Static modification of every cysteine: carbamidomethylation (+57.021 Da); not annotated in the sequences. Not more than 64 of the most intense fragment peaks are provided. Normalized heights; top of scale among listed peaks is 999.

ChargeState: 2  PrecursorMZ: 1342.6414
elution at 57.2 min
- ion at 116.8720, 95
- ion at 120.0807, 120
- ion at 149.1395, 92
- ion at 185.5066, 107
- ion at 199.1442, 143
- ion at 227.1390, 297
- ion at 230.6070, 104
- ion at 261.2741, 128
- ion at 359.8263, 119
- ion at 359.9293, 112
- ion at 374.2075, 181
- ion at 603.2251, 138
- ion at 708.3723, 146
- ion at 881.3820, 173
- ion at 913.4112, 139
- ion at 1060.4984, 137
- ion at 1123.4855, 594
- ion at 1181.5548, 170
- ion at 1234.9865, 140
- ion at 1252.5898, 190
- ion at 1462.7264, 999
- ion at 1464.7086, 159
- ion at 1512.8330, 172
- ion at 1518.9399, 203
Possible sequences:
#1 (+26)-TVFFDNMGNAVPLASNGSQFSAQQK 40%
Ion assignments: {"Imm-F": 120.0807, "a2": 199.1442, "b2": 227.1390, "b3": 374.2075, "y6": 708.3723, "b7": 881.3820, "b10": 1123.4855, "y11": 1181.5548, "y12": 1252.5898, "y14": 1462.7264}

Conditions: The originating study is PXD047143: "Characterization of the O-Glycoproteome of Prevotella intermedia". Organism of origin: Prevotella intermedia ATCC 25611 = DSM 20706. Conditions of this sample: strain: ATCC 25611. Proteins were subjected to digestion with trypsin. Tandem mass spectra were obtained on Orbitrap Fusion Lumos.